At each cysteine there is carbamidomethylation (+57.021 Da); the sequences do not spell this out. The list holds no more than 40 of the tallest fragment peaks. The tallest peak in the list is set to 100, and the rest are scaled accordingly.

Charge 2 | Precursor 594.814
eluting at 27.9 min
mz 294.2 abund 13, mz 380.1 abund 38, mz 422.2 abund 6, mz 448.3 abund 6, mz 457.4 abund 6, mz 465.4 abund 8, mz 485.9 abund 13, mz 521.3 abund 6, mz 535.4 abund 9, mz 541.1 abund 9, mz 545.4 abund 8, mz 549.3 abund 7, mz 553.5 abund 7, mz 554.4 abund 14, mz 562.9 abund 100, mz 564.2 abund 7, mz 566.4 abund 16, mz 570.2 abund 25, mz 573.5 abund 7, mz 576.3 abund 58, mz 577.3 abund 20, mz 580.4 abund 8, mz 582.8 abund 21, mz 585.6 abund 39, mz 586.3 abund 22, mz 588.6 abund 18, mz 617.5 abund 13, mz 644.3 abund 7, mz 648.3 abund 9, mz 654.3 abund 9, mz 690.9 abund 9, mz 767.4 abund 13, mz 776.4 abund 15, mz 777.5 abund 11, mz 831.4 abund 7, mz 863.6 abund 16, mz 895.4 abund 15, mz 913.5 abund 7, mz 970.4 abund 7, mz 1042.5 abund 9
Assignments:
* 294.2 = y2
* 422.2 = y3
* 535.4 = y4
* 648.3 = y5
* 776.4 = y6
* 913.5 = y7
* 457.4 = y7++
* 970.4 = y8
* 485.9 = y8++
* 521.3 = y9++
* 541.1 = b5
* 654.3 = b6
* 767.4 = b7
* 895.4 = b8
* 1042.5 = b9
* 585.6 = precursor-H2O++
Top hit: M(+15.99)AGHQLLQFK
Probability: 99%
Bond coverage: 9 of 9; Observed mass: 1187.613 Da; Peptide ends: one end was not made by the enzyme

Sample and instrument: Conditions of this sample: run type: standard; material: synthetic tryptic peptide pool. Instrument: Orbitrap Fusion ETD; fragmentation: CID. Fragments were measured at unit resolution, so match them within 0.5 m/z. Sample: chemically synthesised peptides.